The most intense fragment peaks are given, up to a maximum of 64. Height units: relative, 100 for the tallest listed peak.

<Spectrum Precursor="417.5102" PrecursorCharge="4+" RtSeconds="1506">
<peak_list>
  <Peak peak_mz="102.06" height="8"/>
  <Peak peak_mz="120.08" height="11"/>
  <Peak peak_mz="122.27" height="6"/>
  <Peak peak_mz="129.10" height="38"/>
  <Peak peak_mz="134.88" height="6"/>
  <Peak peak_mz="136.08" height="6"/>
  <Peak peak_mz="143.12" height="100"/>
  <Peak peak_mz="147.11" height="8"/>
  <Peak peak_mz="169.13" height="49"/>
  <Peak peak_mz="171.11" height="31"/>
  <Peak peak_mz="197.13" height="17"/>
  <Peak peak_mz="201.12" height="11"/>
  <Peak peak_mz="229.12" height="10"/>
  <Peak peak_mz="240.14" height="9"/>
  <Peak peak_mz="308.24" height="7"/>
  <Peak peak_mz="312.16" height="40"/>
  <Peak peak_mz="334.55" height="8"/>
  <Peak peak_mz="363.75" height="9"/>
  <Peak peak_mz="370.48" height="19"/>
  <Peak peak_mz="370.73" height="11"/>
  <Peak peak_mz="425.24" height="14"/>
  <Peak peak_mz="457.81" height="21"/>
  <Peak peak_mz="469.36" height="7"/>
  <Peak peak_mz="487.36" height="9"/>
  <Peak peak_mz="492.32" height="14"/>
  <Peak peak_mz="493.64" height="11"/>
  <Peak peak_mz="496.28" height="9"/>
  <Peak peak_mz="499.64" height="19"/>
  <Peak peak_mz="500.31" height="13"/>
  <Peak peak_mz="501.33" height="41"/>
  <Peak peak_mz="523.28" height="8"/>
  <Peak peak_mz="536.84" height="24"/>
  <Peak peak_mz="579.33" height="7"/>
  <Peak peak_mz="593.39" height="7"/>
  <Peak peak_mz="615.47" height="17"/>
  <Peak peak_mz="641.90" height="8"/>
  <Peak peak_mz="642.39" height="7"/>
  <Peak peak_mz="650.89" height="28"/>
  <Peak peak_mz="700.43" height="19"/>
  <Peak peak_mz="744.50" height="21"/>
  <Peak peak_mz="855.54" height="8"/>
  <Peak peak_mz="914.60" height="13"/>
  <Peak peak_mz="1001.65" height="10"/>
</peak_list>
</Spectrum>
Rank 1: AVPVDLASGIEKVKLK
ID confidence: very strong
PTMs: none; Chemical formula: C76H135N19O22; Mass error: +5.3 ppm; Share of listed intensity explained: 83%; Bonds covered: 11 of 15; Protein: 2Fe-2S ferredoxin-type iron-sulfur binding domain protein (DEACI_0771, A0A8S0XXD4); Position in protein: 107-122; Species: Acididesulfobacillus acetoxydans; Precursor neutral mass: 1666.012 Da; Residues whose order the peaks leave open: A1-V2, G9-I10, V13-L15
Explained peaks:
- 102.06: imm(E)
- 129.10: y1-H2O
- 143.12: a2
- 147.11: y1
- 169.13: int(VP-CO)
- 171.11: b2
- 197.13: int(VP)
- 201.12: int(DL-CO)
- 229.12: int(DL)
- 308.24: y5++
- 312.16: int(PVD)
- 334.55: y9+++
- 363.75: y6-H2O++
- 425.24: int(PVDL)
- 457.81: y8++
- 487.36: y4
- 492.32: y9-H2O++
- 496.28: int(PVDLA)
- 499.64: y14+++
- 501.33: y9++
- 536.84: y10++
- 593.39: y11++
- 615.47: y5
- 641.90: y12-H2O++
- 642.39: y12-NH3++
- 650.89: y12++
- 700.43: y13++
- 744.50: y6
- 914.60: y8
- 1001.65: y9

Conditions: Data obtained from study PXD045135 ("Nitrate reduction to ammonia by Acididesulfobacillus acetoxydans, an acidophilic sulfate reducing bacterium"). The analysed material came from Acididesulfobacillus acetoxydans. Conditions of this sample: strain: DSM 29876; material: cells; medium: anoxic basal medium with glycerol and yeast extract; time: mid-exponential phase; treatment: sulfate as electron acceptor (20 mM sulfate). Proteins were proteolysed with trypsin. The spectra come from Orbitrap Exploris 480, and fragmentation was by HCD.